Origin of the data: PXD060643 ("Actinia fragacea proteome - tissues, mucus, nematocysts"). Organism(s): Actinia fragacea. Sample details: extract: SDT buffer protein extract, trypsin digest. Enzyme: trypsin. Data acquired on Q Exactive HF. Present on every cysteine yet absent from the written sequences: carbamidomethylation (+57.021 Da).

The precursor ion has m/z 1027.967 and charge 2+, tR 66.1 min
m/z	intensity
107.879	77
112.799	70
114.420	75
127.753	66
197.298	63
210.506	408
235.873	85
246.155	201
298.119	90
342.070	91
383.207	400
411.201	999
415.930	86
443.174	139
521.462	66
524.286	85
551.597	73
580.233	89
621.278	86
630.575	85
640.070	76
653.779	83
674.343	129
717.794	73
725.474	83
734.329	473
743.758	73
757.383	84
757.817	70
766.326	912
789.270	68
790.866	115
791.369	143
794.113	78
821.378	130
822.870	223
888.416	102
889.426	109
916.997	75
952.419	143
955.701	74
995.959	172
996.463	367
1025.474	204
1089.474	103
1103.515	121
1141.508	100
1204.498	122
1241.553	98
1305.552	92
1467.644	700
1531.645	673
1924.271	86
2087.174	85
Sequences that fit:
#1 (pyro)-QWILPETDHMM(ox)AVEEAR (prob. 0.98)
PTMs: cyclisation to pyroglutamate on the N-terminus and oxidation on M11; Chemical formula: C89H135N23O29S2; Cleavages seen: 11 of 16; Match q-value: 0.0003; Source protein: Reticulocalbin-3 (LOC116294961, A0A6P8HQ76); Location: 251-267; Precursor neutral mass: 2053.919 Da
Peak labels:
411.201 b3
766.326 y13^2
1467.644 y13-CH4SO
1531.645 y13
734.329 y13-CH4SO^2
383.207 a3
822.870 y14^2
1025.474 y9-CH4SO
246.155 y2
952.419 y8
791.369 y14-CH4SO^2 iso1
443.174 internal PETD
821.378 y7
674.343 y6
1204.498 y10
1103.515 b9
790.866 y14-CH4SO^2
889.426 y8-CH4SO iso1
1089.474 y9
888.416 y8-CH4SO
1241.553 y11-CH4SO
1305.552 y11
298.119 b2
580.233 internal PETDH
524.286 b4
757.383 y7-CH4SO
717.794 y12^2
757.817 y13-NH3^2